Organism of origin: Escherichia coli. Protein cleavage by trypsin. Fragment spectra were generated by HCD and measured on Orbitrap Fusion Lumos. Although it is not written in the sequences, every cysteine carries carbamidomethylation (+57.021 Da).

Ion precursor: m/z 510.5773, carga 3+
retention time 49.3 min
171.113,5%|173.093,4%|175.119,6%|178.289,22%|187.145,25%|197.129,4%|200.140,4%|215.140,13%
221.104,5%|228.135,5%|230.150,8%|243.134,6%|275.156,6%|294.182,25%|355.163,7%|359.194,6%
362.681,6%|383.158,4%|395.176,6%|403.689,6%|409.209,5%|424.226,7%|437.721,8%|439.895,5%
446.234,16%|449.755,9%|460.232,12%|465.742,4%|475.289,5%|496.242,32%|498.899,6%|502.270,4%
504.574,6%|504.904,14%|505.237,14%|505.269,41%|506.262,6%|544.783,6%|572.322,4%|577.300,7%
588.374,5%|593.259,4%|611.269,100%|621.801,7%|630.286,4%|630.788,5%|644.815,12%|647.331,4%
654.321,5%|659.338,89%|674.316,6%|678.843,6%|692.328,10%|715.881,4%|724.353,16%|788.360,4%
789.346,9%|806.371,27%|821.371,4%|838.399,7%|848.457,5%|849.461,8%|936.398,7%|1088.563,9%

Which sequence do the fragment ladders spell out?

The precursor appears at m/z 510.5773 with charge 3+; its neutral mass is 1528.710 Da.

y ions in order from the C-terminus, measured from water plus a proton (19.018):
y2 294.182: +275.164 = a gap that fits F + K (order open)
y3 409.209: +115.027 = D
y4 496.242: +87.033 = S
y5 611.269: +115.027 = D
y6 724.353: +113.084 = L/I
y7 838.399: +114.046 = N
Subtract the last y ion from the whole peptide (MH+): 691.32 = residues left unassigned

b series, N-terminal residue first, counted from a proton (1.007):
b2 230.150: +229.143 = a gap that fits K + T (order open)
b3 359.194: +129.044 = E
b4 506.262: +147.068 = F
b5 577.300: +71.038 = A
b6 692.328: +115.028 = D
b7 806.371: +114.043 = N

The steps fix <gap 229.143>EFADNLDSD<gap 275.164>, where a mass stands for residues that they leave open. L = Leu or Ile.

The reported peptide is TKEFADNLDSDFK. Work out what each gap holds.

Gap 229.143 -> TK (229.143)
Gap 275.164 -> FK (275.163)
Whole peptide: calculated 1528.705 Da, measured 1528.710.

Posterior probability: 99%
Ion assignments: y5 = 611.269, y4 = 496.242, b7 = 806.371, y2 = 294.182, y6 = 724.353, parent-17^3 iso1 = 505.237, parent-17^3 = 504.904, b8^2 = 460.232, b6 = 692.328, b7-17 = 789.346, b2 = 230.150, y8-17 = 936.398, y7 = 838.399, b5 = 577.300, b7^2 = 403.689, b4 = 506.262, b7-17^2 = 395.176, b3 = 359.194, parent-18^3 = 504.574, y6^2 = 362.681, b6-18 = 674.316, internal-NL = 228.135, y3 = 409.209, y5-18 = 593.259, internal-NL-28 = 200.140, y7-17 = 821.371, b7-18 = 788.360